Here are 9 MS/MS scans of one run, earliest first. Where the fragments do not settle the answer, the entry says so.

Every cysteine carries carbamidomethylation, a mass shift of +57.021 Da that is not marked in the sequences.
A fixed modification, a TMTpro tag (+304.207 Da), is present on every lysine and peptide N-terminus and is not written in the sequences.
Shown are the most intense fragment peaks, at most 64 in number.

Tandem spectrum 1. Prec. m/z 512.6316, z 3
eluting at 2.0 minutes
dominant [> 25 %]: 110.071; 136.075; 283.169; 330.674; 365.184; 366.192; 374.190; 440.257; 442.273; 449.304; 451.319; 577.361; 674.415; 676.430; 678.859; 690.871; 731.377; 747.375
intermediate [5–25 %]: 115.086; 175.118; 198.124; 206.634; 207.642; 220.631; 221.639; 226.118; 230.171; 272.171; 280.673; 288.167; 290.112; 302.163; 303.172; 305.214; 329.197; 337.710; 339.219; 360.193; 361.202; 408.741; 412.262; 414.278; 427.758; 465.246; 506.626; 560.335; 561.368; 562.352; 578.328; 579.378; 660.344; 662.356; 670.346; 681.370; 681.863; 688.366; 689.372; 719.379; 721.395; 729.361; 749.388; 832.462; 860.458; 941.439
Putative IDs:
#1 HYNHDLK with an M+1 precursor, probability 30%
Interpreted peaks: 451.319 = y1 | 442.273 = b1 | 221.639 = b1++ | 303.172 = b2++ | 719.379 = b3 | 360.193 = b3++ | 414.278 = a1 | 110.071 = immonium H | 136.075 = immonium Y | 305.214 = cleaved tag

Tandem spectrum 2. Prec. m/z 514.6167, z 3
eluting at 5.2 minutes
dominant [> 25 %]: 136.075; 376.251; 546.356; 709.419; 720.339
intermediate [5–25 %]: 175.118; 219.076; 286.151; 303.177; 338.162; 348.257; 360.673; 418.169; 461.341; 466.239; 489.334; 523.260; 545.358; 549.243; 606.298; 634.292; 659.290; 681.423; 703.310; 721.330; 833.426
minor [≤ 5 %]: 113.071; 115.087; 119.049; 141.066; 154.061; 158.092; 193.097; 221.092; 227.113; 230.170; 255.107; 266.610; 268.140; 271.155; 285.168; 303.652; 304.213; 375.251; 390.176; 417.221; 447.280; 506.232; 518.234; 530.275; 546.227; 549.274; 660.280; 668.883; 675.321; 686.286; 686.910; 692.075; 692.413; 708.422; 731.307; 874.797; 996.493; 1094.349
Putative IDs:
#1 AIGYLNT[Dehydrated]GYQR, probability 90%
Interpreted peaks: 175.118 = y1 | 303.177 = y2 | 466.239 = y3 | 523.260 = y4 | 606.298 = y5 | 303.652 = y5++ | 720.339 = y6 | 360.673 = y6++ | 833.426 = y7 | 417.221 = y7++ | 996.493 = y8 | 376.251 = b1 | 489.334 = b2 | 546.356 = b3 | 709.419 = b4 | 158.092 = y1-NH3 | 285.168 = y2-H2O | 286.151 = y2-NH3 | 506.232 = y4-NH3 | 703.310 = y6-NH3 | 348.257 = a1 | 461.341 = a2 | 681.423 = a4 | 113.071 = int T[Dehydrated]G-CO | 141.066 = int T[Dehydrated]G | 193.097 = int GY-CO | 221.092 = int GY | 255.107 = int NT[Dehydrated]G | 418.169 = int NT[Dehydrated]GY | 136.075 = immonium Y

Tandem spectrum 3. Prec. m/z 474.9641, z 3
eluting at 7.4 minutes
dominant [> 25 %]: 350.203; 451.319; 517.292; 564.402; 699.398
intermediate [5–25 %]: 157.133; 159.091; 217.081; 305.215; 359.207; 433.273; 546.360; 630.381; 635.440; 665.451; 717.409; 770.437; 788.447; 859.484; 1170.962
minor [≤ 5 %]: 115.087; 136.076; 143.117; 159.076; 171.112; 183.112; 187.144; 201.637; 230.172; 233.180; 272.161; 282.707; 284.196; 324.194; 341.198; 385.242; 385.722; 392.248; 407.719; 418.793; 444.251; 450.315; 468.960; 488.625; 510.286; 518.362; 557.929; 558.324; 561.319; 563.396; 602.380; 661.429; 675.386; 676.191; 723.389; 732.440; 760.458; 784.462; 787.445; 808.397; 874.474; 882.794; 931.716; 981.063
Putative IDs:
#1 PDLSAALK, probability 99%
Interpreted peaks: 451.319 = y1 | 564.402 = y2 | 282.707 = y2++ | 635.440 = y3 | 517.292 = b2 | 630.381 = b3 | 717.409 = b4 | 788.447 = b5 | 859.484 = b6 | 699.398 = b4-H2O | 770.437 = b5-H2O | 602.380 = a3 | 468.960 = prec-H2O+++ | 159.076 = int SA | 272.161 = int LSA | 305.215 = cleaved tag

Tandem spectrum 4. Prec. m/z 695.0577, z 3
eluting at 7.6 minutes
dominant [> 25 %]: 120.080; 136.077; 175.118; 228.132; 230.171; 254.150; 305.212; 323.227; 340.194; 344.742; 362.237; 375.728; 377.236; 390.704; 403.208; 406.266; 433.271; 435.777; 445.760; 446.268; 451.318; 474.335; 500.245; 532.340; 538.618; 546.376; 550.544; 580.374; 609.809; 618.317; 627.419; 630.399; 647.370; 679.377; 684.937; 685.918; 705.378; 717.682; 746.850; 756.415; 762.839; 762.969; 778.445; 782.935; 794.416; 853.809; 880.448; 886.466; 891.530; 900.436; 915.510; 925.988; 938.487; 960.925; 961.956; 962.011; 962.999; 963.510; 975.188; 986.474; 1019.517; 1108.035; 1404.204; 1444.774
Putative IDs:
#1 QVM[Oxidation]VIPVGPTCEK with an M+1 precursor, probability 85%
Interpreted peaks: 451.318 = y1 | 938.487 = y5 | 433.271 = b1 | 532.340 = b2 | 679.377 = b3 | 778.445 = b4 | 891.530 = b5 | 305.212 = cleaved tag

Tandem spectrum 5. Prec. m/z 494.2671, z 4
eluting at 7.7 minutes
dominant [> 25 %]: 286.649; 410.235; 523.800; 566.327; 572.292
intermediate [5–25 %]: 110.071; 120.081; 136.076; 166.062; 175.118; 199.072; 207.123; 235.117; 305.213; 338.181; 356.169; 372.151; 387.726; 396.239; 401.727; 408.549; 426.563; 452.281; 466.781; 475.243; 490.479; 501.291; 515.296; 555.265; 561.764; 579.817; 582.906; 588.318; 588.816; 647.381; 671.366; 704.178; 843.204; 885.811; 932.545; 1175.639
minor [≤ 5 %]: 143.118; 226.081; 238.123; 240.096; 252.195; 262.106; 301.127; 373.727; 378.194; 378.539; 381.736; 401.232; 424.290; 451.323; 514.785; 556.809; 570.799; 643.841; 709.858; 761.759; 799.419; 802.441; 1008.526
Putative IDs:
#1 FNLT[Dehydrated]GLNEQVPHYR, probability 85%
Interpreted peaks: 175.118 = y1 | 338.181 = y2 | 475.243 = y3 | 238.123 = y3++ | 572.292 = y4 | 286.649 = y4++ | 671.366 = y5 | 799.419 = y6 | 452.281 = b1 | 566.327 = b2 | 932.545 = b6 | 1175.639 = b8 | 555.265 = y4-NH3 | 802.441 = b5-NH3 | 424.290 = a1 | 207.123 = int PH-CO | 235.117 = int PH | 301.127 = int HY | 372.151 = int NEQ | 110.071 = immonium H | 120.081 = immonium F | 136.076 = immonium Y | 305.213 = cleaved tag

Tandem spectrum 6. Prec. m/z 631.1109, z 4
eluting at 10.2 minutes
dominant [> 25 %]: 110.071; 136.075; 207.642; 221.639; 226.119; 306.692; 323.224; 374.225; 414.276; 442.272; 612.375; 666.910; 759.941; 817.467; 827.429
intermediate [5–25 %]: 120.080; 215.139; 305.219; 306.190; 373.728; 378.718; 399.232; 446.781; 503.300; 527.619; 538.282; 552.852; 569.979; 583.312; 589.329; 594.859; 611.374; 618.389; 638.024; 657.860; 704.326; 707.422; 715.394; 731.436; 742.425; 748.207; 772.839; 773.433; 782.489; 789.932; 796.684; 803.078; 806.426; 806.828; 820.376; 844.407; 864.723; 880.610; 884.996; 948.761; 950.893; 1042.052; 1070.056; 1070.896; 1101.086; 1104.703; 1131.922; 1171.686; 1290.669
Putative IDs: unknown

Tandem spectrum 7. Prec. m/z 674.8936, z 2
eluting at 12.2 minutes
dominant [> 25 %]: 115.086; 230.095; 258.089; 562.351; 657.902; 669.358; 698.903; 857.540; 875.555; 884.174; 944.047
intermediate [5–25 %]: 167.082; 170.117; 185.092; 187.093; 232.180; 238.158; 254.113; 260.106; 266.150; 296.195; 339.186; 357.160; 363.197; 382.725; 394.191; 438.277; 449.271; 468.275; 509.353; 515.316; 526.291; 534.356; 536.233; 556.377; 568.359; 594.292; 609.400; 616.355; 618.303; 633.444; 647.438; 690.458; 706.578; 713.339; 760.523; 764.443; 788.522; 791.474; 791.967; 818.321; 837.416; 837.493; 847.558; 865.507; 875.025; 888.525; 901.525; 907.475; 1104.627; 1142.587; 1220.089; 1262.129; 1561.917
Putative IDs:
#1 GSIIISPCVV, probability 50%
Interpreted peaks: 449.271 = b2 | 562.351 = b3 | 788.522 = b5 | 875.555 = b6 | 857.540 = b6-H2O | 534.356 = a3 | 760.523 = a5 | 847.558 = a6 | 357.160 = int PCV

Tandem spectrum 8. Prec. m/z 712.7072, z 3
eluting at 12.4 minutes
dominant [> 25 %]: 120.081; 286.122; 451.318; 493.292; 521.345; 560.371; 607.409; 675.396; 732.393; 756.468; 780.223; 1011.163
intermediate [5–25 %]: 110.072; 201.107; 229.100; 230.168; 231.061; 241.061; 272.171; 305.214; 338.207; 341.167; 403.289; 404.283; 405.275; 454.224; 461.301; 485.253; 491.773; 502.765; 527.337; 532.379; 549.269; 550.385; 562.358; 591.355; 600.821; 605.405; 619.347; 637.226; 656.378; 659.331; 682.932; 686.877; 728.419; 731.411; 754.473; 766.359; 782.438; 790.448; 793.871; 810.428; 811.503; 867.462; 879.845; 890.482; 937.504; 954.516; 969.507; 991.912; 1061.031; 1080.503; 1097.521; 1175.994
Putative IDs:
#1 VGVN[Deamidated]DFCPMGFGVK, probability 99%
Interpreted peaks: 451.318 = y1 | 550.385 = y2 | 607.409 = y3 | 754.473 = y4 | 811.503 = y5 | 404.283 = b1 | 461.301 = b2 | 560.371 = b3 | 675.396 = b4 | 937.504 = b6 | 1097.521 = b7 | 1080.503 = b7-NH3 | 532.379 = a3 | 286.122 = int PMG | 120.081 = immonium F | 305.214 = cleaved tag

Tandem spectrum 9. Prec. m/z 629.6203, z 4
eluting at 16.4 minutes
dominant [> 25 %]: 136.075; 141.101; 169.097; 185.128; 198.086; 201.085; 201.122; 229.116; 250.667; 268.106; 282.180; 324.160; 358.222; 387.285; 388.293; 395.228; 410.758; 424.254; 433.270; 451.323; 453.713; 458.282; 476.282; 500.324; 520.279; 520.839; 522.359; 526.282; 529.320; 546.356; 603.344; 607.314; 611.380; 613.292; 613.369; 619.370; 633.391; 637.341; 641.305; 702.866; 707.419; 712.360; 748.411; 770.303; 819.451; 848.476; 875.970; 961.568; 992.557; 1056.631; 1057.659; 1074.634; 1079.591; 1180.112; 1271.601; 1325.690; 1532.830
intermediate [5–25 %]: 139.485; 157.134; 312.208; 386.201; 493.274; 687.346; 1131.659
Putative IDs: unknown

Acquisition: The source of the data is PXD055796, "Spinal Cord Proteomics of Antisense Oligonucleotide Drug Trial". Sample organism: Homo sapiens. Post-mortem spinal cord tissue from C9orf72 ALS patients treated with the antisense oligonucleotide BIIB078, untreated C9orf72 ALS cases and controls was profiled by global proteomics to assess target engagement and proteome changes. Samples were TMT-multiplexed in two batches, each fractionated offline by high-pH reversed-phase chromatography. The sample: run type: fraction series; material: spinal cord tissue; extract: high-pH reversed-phase peptide fraction; fraction: 05. The digestion used trypsin. The fragmentation method was HCD, and the measurements were made on Orbitrap Astral.